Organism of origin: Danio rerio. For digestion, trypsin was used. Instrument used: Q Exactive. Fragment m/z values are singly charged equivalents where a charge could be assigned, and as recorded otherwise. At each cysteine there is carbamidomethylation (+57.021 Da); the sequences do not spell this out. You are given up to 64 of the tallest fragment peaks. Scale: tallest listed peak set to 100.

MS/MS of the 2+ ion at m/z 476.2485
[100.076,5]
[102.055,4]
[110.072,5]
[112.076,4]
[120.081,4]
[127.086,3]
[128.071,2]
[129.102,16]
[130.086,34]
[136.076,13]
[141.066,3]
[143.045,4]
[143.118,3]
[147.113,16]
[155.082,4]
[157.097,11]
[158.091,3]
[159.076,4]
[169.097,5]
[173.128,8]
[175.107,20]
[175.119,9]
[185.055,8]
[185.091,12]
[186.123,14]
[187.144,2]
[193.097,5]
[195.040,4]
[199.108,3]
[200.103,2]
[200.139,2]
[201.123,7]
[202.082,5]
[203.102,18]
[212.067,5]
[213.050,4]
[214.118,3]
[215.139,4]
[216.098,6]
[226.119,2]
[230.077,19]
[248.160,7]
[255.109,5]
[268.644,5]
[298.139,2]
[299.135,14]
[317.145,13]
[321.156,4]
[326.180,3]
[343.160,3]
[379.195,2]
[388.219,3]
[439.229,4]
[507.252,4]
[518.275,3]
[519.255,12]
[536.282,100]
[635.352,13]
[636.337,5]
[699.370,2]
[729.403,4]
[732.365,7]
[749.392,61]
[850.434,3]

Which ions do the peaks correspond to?
175.119 (y1); 439.229 (y3); 536.282 (y4); 268.644 (y4^2); 635.352 (y5); 749.392 (y6); 850.434 (y7); 203.102 (b2); 317.145 (b3); 158.091 (y1-NH3); 321.156 (y2-NH3); 518.275 (y4-H2O); 519.255 (y4-NH3); 732.365 (y6-NH3); 185.091 (b2-H2O); 299.135 (b3-H2O); 175.107 (a2); 186.123 (int(NV-CO)); 199.108 (int(PT)); 214.118 (int(NV)); 216.098 (int(TN)); 136.076 (imm Y)

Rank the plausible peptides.
TTNVPTYR
Confidence: 0.99

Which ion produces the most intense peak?
m/z 536.282 is due to y4, that is, the last 4 residues (PTYR), charge 1+.

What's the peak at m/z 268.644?
What appears at m/z 268.644 is y4^2, namely the last 4 residues (PTYR), charge 2+.

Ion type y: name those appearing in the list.
y1, y3, y4, y5, y6 and y7.

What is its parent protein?
Keratin, type I cytoskeletal 18 (krt18, Q7ZTS4), residues 26 to 33; it is shared, with other genes numbering 1.